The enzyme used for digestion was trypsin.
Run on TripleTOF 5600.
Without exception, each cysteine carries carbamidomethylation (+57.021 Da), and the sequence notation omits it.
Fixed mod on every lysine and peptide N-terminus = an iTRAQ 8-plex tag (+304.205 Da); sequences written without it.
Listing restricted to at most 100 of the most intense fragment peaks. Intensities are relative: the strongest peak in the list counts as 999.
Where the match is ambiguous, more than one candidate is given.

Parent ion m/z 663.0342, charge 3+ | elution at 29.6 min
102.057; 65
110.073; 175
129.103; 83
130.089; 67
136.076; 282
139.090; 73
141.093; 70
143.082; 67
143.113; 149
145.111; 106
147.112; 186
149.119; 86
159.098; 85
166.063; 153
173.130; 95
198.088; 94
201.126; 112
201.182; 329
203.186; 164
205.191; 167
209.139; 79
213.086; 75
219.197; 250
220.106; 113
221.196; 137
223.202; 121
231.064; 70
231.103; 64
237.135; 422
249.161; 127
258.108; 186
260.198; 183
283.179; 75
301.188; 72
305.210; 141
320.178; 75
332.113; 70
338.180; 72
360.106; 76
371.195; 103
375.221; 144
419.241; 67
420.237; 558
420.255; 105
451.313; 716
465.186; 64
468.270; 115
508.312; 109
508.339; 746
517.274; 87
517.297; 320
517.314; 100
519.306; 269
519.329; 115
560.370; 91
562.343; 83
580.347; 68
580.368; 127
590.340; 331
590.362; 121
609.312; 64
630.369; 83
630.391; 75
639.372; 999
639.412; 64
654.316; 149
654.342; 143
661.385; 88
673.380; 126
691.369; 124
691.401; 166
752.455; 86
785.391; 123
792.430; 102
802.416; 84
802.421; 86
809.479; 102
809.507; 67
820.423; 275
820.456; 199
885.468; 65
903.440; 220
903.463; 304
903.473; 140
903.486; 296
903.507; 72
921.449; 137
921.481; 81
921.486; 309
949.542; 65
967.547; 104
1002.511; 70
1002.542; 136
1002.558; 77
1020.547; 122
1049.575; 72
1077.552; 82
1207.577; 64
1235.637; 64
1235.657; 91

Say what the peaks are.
{"y1": 451.313, "y2": 508.339, "y3": 639.372, "y4": 752.455, "y5": 809.479, "y7": 967.547, "b1": 420.237, "b2": 519.306, "b3": 590.340, "b4": 691.401, "b5": 820.423, "b6": 921.481, "b7": 1020.547, "b8": 1077.552, "b10": 1235.637, "y7-H2O": 949.542, "y8-NH3": 1049.575, "b4-H2O": 673.380, "b5-H2O": 802.421, "b6-H2O": 903.473, "b7-H2O": 1002.542, "a3": 562.343, "a5": 792.430, "whole tag": 305.210}

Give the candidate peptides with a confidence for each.
* DVATETVGTGIMGK | 0.99

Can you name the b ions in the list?
b1, b2, b3, b4, b5, b6, b7, b8 and b10.

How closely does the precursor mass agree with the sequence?
Using the theoretical m/z of 663.0378, one obtains an error of -5.5 ppm.

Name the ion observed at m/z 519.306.
The peak at m/z 519.306 is b2: the first 2 residues (DV), charge 1+.

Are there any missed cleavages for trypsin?
Missed cleavages: none.